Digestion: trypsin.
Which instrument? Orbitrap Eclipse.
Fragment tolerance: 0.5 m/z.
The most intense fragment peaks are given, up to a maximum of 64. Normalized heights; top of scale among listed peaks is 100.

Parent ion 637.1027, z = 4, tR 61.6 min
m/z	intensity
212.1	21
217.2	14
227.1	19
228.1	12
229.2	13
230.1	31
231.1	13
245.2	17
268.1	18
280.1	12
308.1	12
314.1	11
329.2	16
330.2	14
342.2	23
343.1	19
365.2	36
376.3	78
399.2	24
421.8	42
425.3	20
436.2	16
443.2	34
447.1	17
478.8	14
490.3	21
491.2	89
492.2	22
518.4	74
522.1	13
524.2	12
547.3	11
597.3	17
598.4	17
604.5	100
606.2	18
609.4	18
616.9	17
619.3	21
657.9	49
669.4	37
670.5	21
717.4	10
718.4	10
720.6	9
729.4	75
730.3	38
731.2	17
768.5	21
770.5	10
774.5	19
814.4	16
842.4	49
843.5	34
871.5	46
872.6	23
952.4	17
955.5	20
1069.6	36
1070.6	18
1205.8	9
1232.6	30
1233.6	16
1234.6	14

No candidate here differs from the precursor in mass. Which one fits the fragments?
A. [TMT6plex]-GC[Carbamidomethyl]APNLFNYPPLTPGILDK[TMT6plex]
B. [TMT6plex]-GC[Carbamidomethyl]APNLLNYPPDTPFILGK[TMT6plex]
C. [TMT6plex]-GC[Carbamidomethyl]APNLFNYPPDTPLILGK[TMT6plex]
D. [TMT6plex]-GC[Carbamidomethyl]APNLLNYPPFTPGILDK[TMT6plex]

Candidate D.

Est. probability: 0.99
Peak labels: 604.5 y3+ | 491.2 y2+ | 376.3 y1+ | 729.4 b5+ | 518.4 b3+ | 842.4 b6+ | 871.5 y6+ | 730.3 b5+ isotope | 365.2 b5++ | 1069.6 b8+ | 843.5 b6+ isotope | 1232.6 b9+ | 872.6 y6+ isotope | 492.2 y2+ isotope | 490.3 a3+ | 955.5 b7+ | 774.5 y5+ | 1070.6 b8+ isotope | 616.9 b9++ | 597.3 b4-H2O+ | 1233.6 b9+ isotope | 814.4 a6+ | 717.4 y4+